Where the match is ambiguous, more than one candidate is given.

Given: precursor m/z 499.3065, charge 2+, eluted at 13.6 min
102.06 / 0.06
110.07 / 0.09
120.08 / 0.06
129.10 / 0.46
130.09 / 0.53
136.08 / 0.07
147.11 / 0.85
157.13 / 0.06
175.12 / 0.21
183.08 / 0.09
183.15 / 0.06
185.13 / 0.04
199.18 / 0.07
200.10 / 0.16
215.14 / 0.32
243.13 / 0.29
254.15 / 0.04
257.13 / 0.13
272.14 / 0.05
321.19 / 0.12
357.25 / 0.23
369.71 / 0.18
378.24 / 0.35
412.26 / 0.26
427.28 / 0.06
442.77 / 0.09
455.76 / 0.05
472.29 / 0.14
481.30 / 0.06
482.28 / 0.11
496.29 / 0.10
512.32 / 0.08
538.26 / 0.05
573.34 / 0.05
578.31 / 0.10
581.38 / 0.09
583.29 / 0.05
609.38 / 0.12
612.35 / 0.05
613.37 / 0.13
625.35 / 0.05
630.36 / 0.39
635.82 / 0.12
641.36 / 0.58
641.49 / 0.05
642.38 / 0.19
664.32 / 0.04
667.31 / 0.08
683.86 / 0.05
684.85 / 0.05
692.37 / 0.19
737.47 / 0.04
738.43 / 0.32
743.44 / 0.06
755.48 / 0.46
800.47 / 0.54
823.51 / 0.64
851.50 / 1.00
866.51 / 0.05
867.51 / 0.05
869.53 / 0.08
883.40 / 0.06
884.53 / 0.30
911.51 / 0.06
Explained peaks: 102.06 -> imm E | 129.10 -> y1-H2O | 130.09 -> y1-NH3 | 147.11 -> y1 | 215.14 -> a2 | 243.13 -> b2 | 321.19 -> b5++ | 357.25 -> y3 | 369.71 -> b6++ | 378.24 -> y6++ | 442.77 -> y7++ | 496.29 -> internal LREP | 512.32 -> b4 | 613.37 -> a5 | 641.36 -> b5 | 737.47 -> y6-H2O | 738.43 -> b6 | 755.48 -> y6 | 823.51 -> a7 | 851.50 -> b7 | 866.51 -> y7-H2O | 867.51 -> y7-NH3 | 884.53 -> y7
Best match: LELREPIK (firm, 98%)
Modified residues: none; Molecular formula: C45H80N12O13; Monoisotopic mass: 996.5968 Da; Error: +1.7 ppm; Matched intensity: 63%; Backbone bonds with an ion: 6 of 7; Protein: Large ribosomal subunit protein bL9 (rplI, A0A8S0Y1P9); Protein positions: 115-122; Species: Acididesulfobacillus acetoxydans
Probable second peptide in the scan: AQGIGTPSLR, charge 2, m/z 500.29; its peaks: 175.12 -> y1 | 200.10 -> b2 | 257.13 -> b3 | 472.29 -> y4 | 573.34 -> y5 | 630.36 -> y6 | 743.44 -> y7 | 800.47 -> y8

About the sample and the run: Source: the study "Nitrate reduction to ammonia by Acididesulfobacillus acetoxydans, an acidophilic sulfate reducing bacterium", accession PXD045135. This one is from Acididesulfobacillus acetoxydans. Sample details: strain: DSM 29876; material: cells; medium: anoxic basal medium with glycerol and yeast extract; time: mid-exponential phase; treatment: nitrate as electron acceptor (20 mM nitrate). Digested with trypsin. For these measurements the instrument was Orbitrap Exploris 480 and fragmentation was done by HCD.